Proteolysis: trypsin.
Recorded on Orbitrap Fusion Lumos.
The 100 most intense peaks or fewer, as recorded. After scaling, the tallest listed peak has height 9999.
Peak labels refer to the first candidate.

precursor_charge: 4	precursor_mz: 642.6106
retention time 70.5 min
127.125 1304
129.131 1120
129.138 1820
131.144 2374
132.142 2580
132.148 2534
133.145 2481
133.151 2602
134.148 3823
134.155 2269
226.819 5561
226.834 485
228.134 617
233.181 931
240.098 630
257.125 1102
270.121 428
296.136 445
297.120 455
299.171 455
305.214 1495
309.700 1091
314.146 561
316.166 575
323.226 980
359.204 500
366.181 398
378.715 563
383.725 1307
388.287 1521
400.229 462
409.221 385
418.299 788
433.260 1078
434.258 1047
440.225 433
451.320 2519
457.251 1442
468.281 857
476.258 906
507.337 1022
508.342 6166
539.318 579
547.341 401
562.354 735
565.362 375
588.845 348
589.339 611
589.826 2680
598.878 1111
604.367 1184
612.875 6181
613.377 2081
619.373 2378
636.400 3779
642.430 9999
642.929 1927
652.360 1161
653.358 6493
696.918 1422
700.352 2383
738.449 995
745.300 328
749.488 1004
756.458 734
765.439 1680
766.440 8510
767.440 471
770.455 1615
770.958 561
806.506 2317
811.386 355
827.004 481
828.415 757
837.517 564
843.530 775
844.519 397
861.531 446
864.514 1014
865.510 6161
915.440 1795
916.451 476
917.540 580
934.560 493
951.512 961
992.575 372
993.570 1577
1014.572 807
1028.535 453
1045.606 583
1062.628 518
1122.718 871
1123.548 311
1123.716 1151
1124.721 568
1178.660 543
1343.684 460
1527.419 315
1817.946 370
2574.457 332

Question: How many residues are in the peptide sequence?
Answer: 18 residues in total.

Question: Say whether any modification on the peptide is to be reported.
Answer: Yes. What should be reported: a TMTpro tag on the N-terminus and a TMTpro tag on K6.

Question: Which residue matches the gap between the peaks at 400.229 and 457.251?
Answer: The match is glycine (G): gap 57.022, residue mass 57.021.

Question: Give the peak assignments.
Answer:
- 612.875: b6 2+
- 134.148: reporter ion
- 133.151: reporter ion
- 132.142: reporter ion
- 132.148: reporter ion
- 133.145: reporter ion
- 700.352: y6
- 131.144: reporter ion
- 134.155: reporter ion
- 613.377: b6 2+ M+1
- 129.138: reporter ion
- 915.440: y8
- 770.455: b9 2+
- 305.214: tag ion
- 457.251: y4
- 696.918: b8 2+
- 127.125: reporter ion
- 604.367: b3
- 129.131: reporter ion
- 434.258: b1
- 828.415: y7
- 770.958: b9 2+ M+1
- 934.560: b12 2+
- 827.004: b10 2+
- 916.451: y8 M+1
- 400.229: y3
- 1343.684: y12
- 1028.535: y9
- 440.225: y4-NH3
- 547.341: b2
- 811.386: y7-NH3

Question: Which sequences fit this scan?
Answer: [TMTpro]-EIGSTK[TMTpro]PAFISQGWGPQR
Estimated probability: 0.99
Likely also present: [TMTpro]-YANLVQQGLQGK[TMTpro], charge 3, m/z 643.05; its peaks: y1 451.320, y2 508.342, b2 539.318, y3 636.400, b3 653.358, y4 749.488, b4 766.440, y5 806.506, b5 865.510, b6 993.570, y7 1062.628